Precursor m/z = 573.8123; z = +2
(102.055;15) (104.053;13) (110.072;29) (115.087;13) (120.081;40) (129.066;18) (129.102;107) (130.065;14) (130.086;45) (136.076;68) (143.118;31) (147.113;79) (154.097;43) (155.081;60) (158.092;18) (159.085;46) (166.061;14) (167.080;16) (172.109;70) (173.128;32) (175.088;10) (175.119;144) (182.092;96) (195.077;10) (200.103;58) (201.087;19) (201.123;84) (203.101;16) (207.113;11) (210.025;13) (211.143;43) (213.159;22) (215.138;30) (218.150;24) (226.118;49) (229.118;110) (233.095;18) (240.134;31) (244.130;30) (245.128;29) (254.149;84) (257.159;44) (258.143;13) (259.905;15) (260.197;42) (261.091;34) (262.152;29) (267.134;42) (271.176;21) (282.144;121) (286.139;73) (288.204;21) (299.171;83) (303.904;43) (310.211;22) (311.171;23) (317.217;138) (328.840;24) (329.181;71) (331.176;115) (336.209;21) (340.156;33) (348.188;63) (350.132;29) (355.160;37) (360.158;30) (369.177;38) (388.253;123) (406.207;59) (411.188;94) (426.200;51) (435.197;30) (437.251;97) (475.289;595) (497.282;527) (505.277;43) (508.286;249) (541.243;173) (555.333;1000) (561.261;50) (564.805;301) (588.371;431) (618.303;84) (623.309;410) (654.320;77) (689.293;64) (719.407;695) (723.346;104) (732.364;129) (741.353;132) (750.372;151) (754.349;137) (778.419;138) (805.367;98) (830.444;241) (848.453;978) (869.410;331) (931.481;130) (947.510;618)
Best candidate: QAVEMVTAGLK
P(correct): 0.99
Molecular formula: C49H87N13O16S | Precursor error: -1.2 ppm | Bond coverage: 8 of 10 | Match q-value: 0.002 | Source protein: isocitrate lyase (PPAR00522_LOCUS6380, A0A7S0UV70) | Location: 23-33 | Observed mass: 1145.610 Da | Specificity: one end was not made by the enzyme | Residues whose order the peaks leave open: Q1-A2, V6-T7
Peak assignments:
147.113  y1+
260.197  y2+
317.217  y3+
388.253  y4+
588.371  y6+
719.407  y7+
848.453  y8+
200.103  b2+
299.171  b3+
129.102  y1-H2O+
130.086  y1-NH3+
830.444  y8-H2O+
182.092  b2-H2O+
282.144  b3-NH3+
411.188  b4-NH3+
541.243  b5-H2O+
741.353  b7-H2O+
869.410  b9-H2O+
172.109  a2+
271.176  a3+
564.805  prec-H2O++
129.066  internal-AG
173.128  internal-VT-CO
201.123  internal-VT
229.118  internal-VE
233.095  internal-EM-CO
261.091  internal-EM
329.181  internal-VTAG
360.158  internal-VEM
102.055  E immonium
104.053  M immonium

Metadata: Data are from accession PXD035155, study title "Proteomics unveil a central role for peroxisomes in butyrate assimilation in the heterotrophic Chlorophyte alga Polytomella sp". The sample was prepared from Polytomella sp. SAG 198.80. The sample: strain: SAG 198.80; material: cells; medium: HAP medium with acetate (1 gC/L); time: exponential growth phase. The digest was prepared with trypsin. Instrument for these spectra: Q Exactive HF.